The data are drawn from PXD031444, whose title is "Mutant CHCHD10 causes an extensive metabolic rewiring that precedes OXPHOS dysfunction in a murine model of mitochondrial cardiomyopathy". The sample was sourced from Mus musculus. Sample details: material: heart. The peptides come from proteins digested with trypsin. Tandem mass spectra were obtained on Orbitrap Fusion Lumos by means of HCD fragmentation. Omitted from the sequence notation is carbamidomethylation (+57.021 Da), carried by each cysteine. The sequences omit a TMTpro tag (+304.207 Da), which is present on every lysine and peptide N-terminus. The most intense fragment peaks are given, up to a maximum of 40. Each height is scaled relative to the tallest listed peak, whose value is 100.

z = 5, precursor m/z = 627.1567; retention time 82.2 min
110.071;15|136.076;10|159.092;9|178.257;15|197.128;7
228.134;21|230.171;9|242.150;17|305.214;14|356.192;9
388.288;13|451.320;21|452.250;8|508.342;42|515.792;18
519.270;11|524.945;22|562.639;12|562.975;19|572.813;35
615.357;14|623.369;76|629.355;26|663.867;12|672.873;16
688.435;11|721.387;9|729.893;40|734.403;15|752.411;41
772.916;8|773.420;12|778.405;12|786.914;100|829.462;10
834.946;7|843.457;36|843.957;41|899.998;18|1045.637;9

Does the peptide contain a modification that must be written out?
Yes. Reportable: deamidation on N21.

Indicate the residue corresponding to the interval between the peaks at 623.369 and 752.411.
With a residue mass of 129.043, glutamate (E) matches the gap of 129.042.

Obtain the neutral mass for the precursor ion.
The calculation (m/z − 1.00728) × 5 returns 3130.747 Da.

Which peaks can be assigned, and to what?
- 110.071: Imm-H
- 228.134: internal NI
- 242.150: internal IGA
- 305.214: whole tag
- 356.192: internal GAIN
- 451.320: y1+
- 508.342: y2+
- 515.792: b6++
- 524.945: b11+++
- 562.639: b12+++
- 562.975: b12+++ isotope
- 572.813: b7++
- 623.369: y3+
- 629.355: b8++
- 663.867: b9-H2O++
- 672.873: b9++
- 729.893: b10++
- 734.403: y4-H2O+
- 752.411: y4+
- 778.405: b11-NH3++
- 786.914: b11++
- 834.946: b12-NH3++
- 843.457: b12++
- 843.957: b12++ isotope
- 899.998: b13++

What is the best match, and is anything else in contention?
FRGHLDNISNNLLIGAINIEN[+0.9840]GK (confidence 99%)